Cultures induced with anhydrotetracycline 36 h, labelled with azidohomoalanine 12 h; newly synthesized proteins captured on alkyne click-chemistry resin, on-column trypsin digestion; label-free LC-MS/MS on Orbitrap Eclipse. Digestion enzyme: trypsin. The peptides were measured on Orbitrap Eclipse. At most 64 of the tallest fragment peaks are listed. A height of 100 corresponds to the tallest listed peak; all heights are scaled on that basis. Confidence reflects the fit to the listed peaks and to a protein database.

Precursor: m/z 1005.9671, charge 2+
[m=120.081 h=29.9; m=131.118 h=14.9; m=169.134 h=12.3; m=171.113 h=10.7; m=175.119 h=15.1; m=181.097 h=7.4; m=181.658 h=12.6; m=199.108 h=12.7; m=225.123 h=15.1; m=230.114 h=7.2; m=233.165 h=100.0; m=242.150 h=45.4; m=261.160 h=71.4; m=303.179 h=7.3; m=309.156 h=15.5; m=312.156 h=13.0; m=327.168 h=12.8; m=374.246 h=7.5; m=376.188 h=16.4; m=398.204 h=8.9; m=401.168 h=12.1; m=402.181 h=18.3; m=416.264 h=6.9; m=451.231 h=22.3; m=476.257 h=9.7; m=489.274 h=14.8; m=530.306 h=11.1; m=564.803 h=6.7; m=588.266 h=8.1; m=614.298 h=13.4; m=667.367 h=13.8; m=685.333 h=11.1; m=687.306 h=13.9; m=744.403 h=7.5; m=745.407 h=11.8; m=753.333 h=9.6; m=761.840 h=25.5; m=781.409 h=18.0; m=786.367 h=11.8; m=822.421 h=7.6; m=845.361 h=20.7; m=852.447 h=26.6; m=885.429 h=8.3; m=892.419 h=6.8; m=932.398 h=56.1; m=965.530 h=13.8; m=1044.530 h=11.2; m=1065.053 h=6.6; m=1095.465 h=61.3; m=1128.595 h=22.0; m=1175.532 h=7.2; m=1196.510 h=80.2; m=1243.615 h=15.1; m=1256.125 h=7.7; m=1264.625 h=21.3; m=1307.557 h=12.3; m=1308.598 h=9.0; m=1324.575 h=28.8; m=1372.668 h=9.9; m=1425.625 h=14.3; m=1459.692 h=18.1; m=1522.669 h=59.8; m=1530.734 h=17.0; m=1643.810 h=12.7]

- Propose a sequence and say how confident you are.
  LFLDPTQTYSC[+57.0215]AYFER
Match probability: 0.99

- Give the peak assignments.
  120.08 imm(F)
171.11 internal PT-CO
175.12 y1
181.10 internal PT-H2O
199.11 internal PT
230.11 internal TQ
233.17 a2
261.16 b2
309.16 internal PTQ-H2O
327.17 internal PTQ
374.25 b3
376.19 internal FLD
451.23 y3
489.27 b4
614.30 y4
685.33 y5
753.33 y12-NH3^2
761.84 y12^2
845.36 y6
932.40 y7
1095.47 y8
1196.51 y9
1307.56 y10-NH3
1308.60 b11-H2O
1324.58 y10
1425.63 y11
1522.67 y12
Likely co-fragmented peptide: LQC[+57.0215]SPTSDGSAAVVLASEDYLANHNLAGR, charge 3, m/z 1006.15; its peaks: b2 242.15, y3 303.18, b3 402.18, y4 416.26, y5 530.31, y6 667.37, y7 781.41, y8 852.45, y9 965.53, y10 1128.60, y12 1372.67, y13 1459.69, y14 1530.73